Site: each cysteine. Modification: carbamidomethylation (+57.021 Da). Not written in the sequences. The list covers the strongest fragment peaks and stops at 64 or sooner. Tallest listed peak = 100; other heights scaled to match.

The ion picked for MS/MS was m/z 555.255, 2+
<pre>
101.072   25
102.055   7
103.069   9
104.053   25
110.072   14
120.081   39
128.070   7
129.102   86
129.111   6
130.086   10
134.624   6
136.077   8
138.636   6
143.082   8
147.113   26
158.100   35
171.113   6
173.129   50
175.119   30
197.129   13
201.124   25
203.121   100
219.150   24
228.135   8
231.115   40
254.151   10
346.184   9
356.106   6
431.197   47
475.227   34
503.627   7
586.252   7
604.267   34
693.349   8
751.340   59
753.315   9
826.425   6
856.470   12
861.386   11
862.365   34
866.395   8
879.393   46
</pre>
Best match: MVQFEENGR
Certainty: 0.99
Modified residues: none
Elemental formula: C46H72N14O16S
Theoretical neutral mass: 1108.4971 Da
Matched intensity: 58%
Bond coverage: 6 of 8
Protein's organism: Homo sapiens
Neutral mass: 1108.495 Da
Residues whose order the peaks leave open: M1-V2, N7-G8
Assigned peaks: y1+ (175.12), y3+ (346.18), y4+ (475.23), y5+ (604.27), y6+ (751.34), y7+ (879.39), b2+ (231.12), y5-H2O+ (586.25), y7-H2O+ (861.39), y7-NH3+ (862.37), y7-H2O++ (431.20), a2+ (203.12), internal VQ (228.14), imm Q (101.07), imm E (102.06), imm M (104.05), imm F (120.08)

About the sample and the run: Organism: Homo sapiens. Sample conditions: run type: fraction series; material: kidney cortex biopsy, pooled; fraction: gel slice 12. Enzymatic digestion was performed using trypsin. Instrument = Q Exactive HF.